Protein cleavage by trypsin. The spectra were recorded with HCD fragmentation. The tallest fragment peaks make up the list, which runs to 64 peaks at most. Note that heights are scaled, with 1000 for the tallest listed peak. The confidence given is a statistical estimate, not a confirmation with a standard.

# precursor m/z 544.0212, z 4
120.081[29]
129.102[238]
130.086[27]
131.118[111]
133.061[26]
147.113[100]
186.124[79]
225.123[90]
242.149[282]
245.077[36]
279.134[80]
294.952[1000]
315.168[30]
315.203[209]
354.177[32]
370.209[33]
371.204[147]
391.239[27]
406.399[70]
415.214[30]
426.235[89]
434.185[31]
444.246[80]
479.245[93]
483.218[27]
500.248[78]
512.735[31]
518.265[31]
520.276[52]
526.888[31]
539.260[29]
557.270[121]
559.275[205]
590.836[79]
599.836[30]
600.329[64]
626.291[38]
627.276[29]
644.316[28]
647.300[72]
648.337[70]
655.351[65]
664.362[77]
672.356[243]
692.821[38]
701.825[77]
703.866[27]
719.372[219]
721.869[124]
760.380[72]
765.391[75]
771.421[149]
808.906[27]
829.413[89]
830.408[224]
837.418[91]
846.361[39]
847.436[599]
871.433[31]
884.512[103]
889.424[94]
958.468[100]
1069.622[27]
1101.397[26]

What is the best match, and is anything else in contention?
* KGNAEGSSDEEGKLVIDEPAK (confidence 99%)

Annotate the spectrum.
147.113 y1; 315.203 y3; 444.246 y4; 559.275 y5; 672.356 y6; 771.421 y7; 884.512 y8; 1069.622 y10; 599.836 y11²⁺; 664.362 y12²⁺; 721.869 y13²⁺; 765.391 y14²⁺; 808.906 y15²⁺; 837.418 y16²⁺; 186.124 b2; 371.204 b4; 500.248 b5; 557.270 b6; 279.134 b6²⁺; 846.361 b9; 701.825 b14²⁺; 129.102 y1-H2O; 130.086 y1-NH3; 426.235 y4-H2O; 590.836 y11-H2O²⁺; 655.351 y12-H2O²⁺; 354.177 b4-NH3; 483.218 b5-NH3; 539.260 b6-H2O; 626.291 b7-H2O; 627.276 b7-NH3; 692.821 b14-H2O²⁺; 315.168 int EGK

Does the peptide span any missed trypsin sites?
Uncut after K1 and K13; total 2.